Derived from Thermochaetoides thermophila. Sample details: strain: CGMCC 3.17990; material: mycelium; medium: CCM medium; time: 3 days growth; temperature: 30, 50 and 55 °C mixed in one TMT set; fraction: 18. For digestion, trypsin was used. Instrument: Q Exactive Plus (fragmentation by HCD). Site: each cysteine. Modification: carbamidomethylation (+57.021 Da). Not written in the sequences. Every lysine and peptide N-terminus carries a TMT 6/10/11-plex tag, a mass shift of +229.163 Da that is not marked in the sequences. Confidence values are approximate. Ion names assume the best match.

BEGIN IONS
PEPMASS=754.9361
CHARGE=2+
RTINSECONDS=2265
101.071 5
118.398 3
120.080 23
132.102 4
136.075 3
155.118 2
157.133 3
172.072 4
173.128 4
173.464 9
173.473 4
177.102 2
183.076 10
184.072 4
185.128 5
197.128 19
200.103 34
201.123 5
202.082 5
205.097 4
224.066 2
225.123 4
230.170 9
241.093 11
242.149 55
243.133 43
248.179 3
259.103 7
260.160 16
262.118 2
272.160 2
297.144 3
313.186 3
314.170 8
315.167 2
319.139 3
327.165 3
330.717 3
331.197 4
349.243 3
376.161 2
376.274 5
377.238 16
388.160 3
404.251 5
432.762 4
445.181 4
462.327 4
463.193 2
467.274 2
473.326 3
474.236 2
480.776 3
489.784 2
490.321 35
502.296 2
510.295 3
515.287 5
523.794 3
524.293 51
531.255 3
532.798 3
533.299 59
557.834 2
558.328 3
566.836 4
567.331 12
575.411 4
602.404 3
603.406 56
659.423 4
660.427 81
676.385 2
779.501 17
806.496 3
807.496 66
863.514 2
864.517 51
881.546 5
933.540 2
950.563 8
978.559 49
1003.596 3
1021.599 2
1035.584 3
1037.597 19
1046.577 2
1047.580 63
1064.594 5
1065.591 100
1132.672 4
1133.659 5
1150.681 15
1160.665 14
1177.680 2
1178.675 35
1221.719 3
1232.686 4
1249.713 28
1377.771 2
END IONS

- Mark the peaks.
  {"132.102": "y1+", "260.160": "y2+", "331.197": "y3+", "377.238": "b1+", "490.321": "b2+", "603.406": "b3+", "660.427": "b4+", "807.496": "b5+", "864.517": "b6+", "978.559": "b7+", "1065.591": "b8+", "1178.675": "b9+", "1249.713": "b10+", "1377.771": "b11+", "242.149": "y2-H2O+", "243.133": "y2-NH3+", "313.186": "y3-H2O+", "314.170": "y3-NH3+", "1047.580": "b8-H2O+", "1160.665": "b9-H2O+", "1232.686": "b10-NH3+", "349.243": "a1+", "462.327": "a2+", "575.411": "a3+", "779.501": "a5+", "950.563": "a7+", "1037.597": "a8+", "1150.681": "a9+", "1221.719": "a10+", "157.133": "LA-CO internal", "172.072": "GN internal", "173.128": "SL-CO internal", "177.102": "GF-CO internal", "184.072": "NS-H2O internal", "185.128": "LA internal", "200.103": "AQ internal", "201.123": "SL internal", "202.082": "NS internal", "205.097": "GF internal", "241.093": "GNS-H2O internal", "259.103": "GNS internal", "262.118": "GFG internal", "272.160": "SLA internal", "315.167": "NSL internal", "319.139": "FGN internal", "376.161": "GFGN internal", "101.071": "imm Q", "120.080": "imm F", "230.170": "cleaved tag"}

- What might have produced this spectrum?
  #1 FLLGFGNSLAQI	firm, 99%

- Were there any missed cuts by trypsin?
  None.